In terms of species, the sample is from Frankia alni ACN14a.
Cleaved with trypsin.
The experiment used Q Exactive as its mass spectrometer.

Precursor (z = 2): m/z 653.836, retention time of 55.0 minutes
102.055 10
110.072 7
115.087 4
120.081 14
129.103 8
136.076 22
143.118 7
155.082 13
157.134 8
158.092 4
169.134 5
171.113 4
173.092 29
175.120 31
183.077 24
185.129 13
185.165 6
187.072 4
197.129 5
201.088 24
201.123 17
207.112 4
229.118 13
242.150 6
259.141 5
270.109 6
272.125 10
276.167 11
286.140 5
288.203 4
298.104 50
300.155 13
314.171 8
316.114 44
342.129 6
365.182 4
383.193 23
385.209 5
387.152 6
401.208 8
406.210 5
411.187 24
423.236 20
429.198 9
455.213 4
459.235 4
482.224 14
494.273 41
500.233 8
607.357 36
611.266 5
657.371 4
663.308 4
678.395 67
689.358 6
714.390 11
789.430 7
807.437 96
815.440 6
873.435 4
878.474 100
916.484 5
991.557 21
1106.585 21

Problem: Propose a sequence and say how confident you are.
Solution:
1) EADLAEALAFTR, probability 0.99

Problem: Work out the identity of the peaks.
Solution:
102.055	a1
120.081	immonium F
157.134	internal-LA-CO
158.092	y1-NH3
173.092	a2
175.120	y1
183.077	b2-H2O
185.129	internal-LA
187.072	internal-AD
201.088	b2
201.123	internal-DL-CO
229.118	internal-DL
259.141	y2-NH3
272.125	internal-AEA
276.167	y2
298.104	b3-H2O
300.155	internal-ADL
314.171	internal-LAE
316.114	b3
385.209	internal-LAEA
406.210	y3-NH3
411.187	b4-H2O
423.236	y3
429.198	b4
482.224	b5-H2O
494.273	y4
500.233	b5
607.357	y5
611.266	b6-H2O
678.395	y6
789.430	y7-H2O
807.437	y7
878.474	y8
991.557	y9
1106.585	y10

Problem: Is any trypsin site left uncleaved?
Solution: No missed sites.

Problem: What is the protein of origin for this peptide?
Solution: Xylose isomerase-like TIM barrel domain-containing protein (FRAAL0969, Q0RS30), residues 286 to 297.